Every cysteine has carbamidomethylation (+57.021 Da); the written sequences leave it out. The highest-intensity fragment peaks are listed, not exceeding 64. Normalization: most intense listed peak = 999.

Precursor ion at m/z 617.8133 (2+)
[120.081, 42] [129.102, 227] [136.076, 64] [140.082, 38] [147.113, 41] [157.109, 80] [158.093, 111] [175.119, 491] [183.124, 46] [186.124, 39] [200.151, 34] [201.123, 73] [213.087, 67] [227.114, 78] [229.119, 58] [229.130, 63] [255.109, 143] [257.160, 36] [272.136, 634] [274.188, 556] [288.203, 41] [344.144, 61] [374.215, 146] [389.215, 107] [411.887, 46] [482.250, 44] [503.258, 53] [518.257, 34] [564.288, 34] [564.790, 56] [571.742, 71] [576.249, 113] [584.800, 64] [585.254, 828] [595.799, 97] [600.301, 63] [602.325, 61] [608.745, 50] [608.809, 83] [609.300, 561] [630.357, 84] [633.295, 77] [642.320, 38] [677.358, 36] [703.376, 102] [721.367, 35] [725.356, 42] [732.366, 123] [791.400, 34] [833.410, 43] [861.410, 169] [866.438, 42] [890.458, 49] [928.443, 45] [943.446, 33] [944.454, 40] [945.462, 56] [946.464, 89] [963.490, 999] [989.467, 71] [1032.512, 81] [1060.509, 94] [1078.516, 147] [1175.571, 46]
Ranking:
1. RDPYTVEQAR [0.99]
Elemental formula: C52H83N17O18; Precursor mass error: +1.5 ppm; Intensity explained: 58%; Bond coverage: 9 of 9; Organism: Homo sapiens; Measured neutral mass: 1233.612 Da
Ions assigned: y1 175.12, y3 374.22, y4 503.26, y5 602.33, y6 703.38, y7 866.44, y8 963.49, y8^2 482.25, y9 1078.52, b2 272.14, b5 633.30, b6 732.37, b7 861.41, b8 989.47, b9 1060.51, y1-H2O 157.11, y1-NH3 158.09, y2-NH3 229.13, y8-NH3 946.46, b2-NH3 255.11, a9 1032.51, parent-H2O^2 608.81, parent-NH3^2 609.30, internal TV 201.12, internal DP 213.09, internal VE 229.12, Y immonium 136.08

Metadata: In terms of species, the sample is from Homo sapiens. Sample details: clinical group: histologically normal; time: fetal; material: gut; extract: basic reversed-phase peptide fractionation; method: basic reversed-phase fractionation, LTQ Orbitrap Elite; fraction: 10. Peptides were fragmented with HCD.